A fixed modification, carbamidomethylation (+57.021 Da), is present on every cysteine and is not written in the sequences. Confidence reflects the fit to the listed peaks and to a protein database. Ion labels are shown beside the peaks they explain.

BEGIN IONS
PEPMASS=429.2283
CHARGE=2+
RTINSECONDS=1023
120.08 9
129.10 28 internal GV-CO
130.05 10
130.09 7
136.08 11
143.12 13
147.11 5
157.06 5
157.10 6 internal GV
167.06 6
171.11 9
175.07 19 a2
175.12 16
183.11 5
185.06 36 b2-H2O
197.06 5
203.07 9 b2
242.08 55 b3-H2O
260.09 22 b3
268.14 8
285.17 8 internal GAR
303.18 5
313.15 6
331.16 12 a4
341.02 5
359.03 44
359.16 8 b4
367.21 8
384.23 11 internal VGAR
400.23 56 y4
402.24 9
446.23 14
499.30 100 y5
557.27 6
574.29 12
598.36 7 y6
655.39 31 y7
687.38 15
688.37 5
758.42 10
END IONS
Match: DSGVVGARP
Match confidence: confident
Calculated monoisotopic mass: 856.4403 Da
Precursor mass error: +2.1 ppm
Bond coverage: 4 of 8
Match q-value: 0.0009
Protein's organism: Homo sapiens
Precursor neutral mass: 856.442 Da
Termini: one end was not made by the enzyme

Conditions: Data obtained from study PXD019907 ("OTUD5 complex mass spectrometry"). This sample is of Homo sapiens origin. Enzyme: trypsin. Tandem mass spectra were obtained on Q Exactive HF by means of HCD fragmentation.